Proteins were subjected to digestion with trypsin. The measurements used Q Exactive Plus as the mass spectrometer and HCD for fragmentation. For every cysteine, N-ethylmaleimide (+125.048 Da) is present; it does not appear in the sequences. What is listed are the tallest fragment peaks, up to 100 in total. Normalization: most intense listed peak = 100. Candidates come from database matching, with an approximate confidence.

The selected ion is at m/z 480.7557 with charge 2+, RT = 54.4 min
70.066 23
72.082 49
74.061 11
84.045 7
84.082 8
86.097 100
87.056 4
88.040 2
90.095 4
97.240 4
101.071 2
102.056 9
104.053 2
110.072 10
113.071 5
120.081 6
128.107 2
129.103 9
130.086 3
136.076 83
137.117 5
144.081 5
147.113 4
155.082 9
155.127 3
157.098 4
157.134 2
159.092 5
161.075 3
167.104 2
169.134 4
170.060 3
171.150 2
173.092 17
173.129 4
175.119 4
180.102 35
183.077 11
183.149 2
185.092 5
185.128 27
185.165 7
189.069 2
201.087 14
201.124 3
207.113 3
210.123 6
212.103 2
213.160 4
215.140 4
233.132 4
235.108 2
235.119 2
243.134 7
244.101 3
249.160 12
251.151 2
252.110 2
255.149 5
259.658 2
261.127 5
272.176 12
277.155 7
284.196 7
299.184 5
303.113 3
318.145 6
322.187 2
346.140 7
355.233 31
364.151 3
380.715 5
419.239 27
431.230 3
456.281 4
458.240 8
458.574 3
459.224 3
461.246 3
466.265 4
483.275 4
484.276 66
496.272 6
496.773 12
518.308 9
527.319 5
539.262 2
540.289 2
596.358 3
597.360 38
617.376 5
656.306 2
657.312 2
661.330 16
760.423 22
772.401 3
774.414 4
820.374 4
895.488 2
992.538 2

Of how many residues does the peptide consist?
Its length is 8 residues.

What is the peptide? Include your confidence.
EAYLEAVR[Label:13C(6)15N(4)]
Certainty: 99%
Not ruled out: none

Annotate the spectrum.
185.128 = y1 | 284.196 = y2 | 355.233 = y3 | 484.276 = y4 | 597.360 = y5 | 299.184 = y5^2+ | 760.423 = y6 | 380.715 = y6^2+ | 201.087 = b2 | 364.151 = b3 | 466.265 = y4-H2O | 183.077 = b2-H2O | 346.140 = b3-H2O | 459.224 = b4-H2O | 102.056 = a1 | 173.092 = a2 | 207.113 = internal-AY-CO | 215.140 = internal-LE-CO | 235.108 = internal-AY | 243.134 = internal-LE | 249.160 = internal-YL-CO | 277.155 = internal-YL | 72.082 = V immonium | 84.045 = E-H2O immonium | 86.097 = L/I immonium | 136.076 = Y immonium

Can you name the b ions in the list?
b2 and b3.

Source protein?
Peptide-N(4)-(N-acetyl-beta-glucosaminyl)asparagine amidase (Pngl, Q7KRR5), residues 30 to 37.

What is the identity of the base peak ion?
The peak at m/z 86.097 is the ion L/I immonium, which here means the immonium ion of leucine or isoleucine.